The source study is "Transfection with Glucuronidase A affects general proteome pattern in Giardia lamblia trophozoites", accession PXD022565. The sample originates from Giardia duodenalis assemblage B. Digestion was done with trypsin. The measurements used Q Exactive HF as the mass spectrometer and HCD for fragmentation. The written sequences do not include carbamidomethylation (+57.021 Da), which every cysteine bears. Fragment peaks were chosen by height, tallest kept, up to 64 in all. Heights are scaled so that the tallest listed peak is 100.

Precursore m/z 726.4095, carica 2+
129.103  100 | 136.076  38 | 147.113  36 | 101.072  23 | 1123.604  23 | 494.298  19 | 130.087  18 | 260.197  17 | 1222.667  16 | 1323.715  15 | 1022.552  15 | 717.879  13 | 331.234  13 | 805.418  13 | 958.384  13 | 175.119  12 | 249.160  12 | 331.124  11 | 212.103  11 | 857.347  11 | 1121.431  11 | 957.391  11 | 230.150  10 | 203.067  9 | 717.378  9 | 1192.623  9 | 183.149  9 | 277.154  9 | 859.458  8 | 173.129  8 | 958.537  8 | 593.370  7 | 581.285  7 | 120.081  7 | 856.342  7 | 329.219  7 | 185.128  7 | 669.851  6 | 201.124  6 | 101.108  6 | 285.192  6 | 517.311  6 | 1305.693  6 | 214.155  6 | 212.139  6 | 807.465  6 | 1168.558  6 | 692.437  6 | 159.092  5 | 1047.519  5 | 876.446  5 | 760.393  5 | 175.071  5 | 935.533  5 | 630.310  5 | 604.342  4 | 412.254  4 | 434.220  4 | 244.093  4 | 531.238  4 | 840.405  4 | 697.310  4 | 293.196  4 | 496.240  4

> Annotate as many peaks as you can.
| m/z | ion |
|---|---|
| 147.113 | y1 +K |
| 260.197 | y2 +L |
| 331.234 | y3 +A |
| 494.298 | y4 +Y |
| 593.370 | y5 +V |
| 692.437 | y6 +V |
| 807.465 | y7 +D |
| 935.533 | y8 +Q |
| 1022.552 | y9 +S |
| 1123.604 | y10 +T |
| 1222.667 | y11 +V |
| 1323.715 | y12 +T |
| 230.150 | b2 +KT |
| 329.219 | b3 +V |
| 760.393 | b7 |
| 859.458 | b8 +V |
| 1192.623 | b11 +VYA |
| 1305.693 | b12 +L |
| 129.103 | y1-H2O |
| 130.087 | y1-NH3 |
| 212.139 | b2-H2O |
| 412.254 | b4-H2O |
| 101.108 | a1 |
| 173.129 | int TV-CO |
| 185.128 | int AL |
| 201.124 | int TV |
| 244.093 | int QD |
| 101.072 | imm Q |
| 136.076 | imm Y |

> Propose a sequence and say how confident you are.
KTVTSQDVVYALK
Conf.: 99%
Probably mixed in: SDQYTCDFCVR (2+, m/z 725.79): y1 175.119, b2 203.067, b3 331.124, y3 434.220, y4 581.285, y6 856.342, y7 957.391